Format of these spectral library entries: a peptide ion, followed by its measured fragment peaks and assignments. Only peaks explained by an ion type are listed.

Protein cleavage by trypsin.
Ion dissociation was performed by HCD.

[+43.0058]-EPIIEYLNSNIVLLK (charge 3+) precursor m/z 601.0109
102.055 100 E immonium
129.102 48 y1-H2O
130.086 43 y1-NH3
136.076 97 Y immonium
145.061 42 a1
147.113 66 y1
173.056 45 b1
260.197 28 y2
270.109 12 b2
315.165 11 LNS internal
316.125 11 NSN internal
324.229 26 PII internal
373.282 33 y3
383.192 16 b3
406.199 14 IEY internal
429.210 10 LNSN internal
453.272 62 PIIE internal
472.350 34 y4
585.433 26 y5
616.334 37 PIIEY internal
699.475 20 y6
786.510 26 y7
900.551 35 y8
Confidence in the match: good

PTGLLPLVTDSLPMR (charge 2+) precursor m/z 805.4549
159.077 2 TG internal
171.113 9 a2
173.128 2 VT-CO internal
175.119 4 y1
181.097 3 b2-H2O
183.149 3 LP-CO internal
199.108 9 b2
201.123 2 VT internal
211.144 6 LP internal
238.119 10 b3-H2O
254.150 7 TGL-H2O internal
256.129 21 b3
272.160 7 TGL internal
310.212 2 PLV internal
341.218 31 a4
351.203 2 b4-H2O
369.213 38 b4
385.244 2 TGLL internal
386.185 3 y3-NH3
403.213 5 y3
454.303 15 a5
464.287 3 b5-H2O
482.297 9 b5
526.288 1 PLVTD internal
564.809 3 y10++
603.329 16 y5
718.354 2 y6
819.403 8 y7
918.471 7 y8
1031.556 5 y9
1110.605 2 y10-H2O
1111.587 2 y10-NH3
1128.608 100 y10
1241.692 12 y11
1411.800 6 y13
1512.845 2 y14
Confidence in the match: firm